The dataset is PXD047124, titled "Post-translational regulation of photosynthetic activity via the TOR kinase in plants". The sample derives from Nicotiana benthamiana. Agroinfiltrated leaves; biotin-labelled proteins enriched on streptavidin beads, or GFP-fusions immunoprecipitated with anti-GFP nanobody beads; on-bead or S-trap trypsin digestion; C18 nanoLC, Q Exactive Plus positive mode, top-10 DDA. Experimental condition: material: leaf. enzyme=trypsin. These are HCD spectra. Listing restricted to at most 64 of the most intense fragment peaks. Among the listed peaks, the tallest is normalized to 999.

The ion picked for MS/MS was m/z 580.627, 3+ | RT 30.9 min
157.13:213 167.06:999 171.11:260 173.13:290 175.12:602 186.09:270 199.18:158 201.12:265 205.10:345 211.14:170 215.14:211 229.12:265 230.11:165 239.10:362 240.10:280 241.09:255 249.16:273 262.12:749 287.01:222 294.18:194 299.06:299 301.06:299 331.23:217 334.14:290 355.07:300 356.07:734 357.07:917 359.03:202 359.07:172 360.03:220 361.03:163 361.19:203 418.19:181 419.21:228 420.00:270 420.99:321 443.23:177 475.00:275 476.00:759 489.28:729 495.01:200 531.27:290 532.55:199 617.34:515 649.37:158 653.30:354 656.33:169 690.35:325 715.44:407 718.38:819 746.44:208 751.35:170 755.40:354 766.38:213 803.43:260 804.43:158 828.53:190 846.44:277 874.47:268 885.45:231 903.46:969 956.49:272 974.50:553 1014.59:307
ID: FNVEYIAGGATQNSIR 99%
Molecular formula: C76H118N22O25
Calculated monoisotopic mass: 1738.8638 Da
Explained intensity: 35%
Bonds covered: 10 of 15
Source protein: Adenosine kinase (LOC104230519, A0A1U7X455)
Order taken from the database: F1-N2, E4-Y5, G9-A10, N13-I15
Annotated peaks:
mz,ion
175.12,y1
186.09,int. AGG
230.11,int. GAT
262.12,b2
361.19,b3
443.23,y9-H2O(2+)
489.28,y4
617.34,y5
653.30,b5
690.35,y13(2+)
718.38,y6
766.38,b6
846.44,y8
885.45,y9-H2O
903.46,y9
956.49,y10-H2O
974.50,y10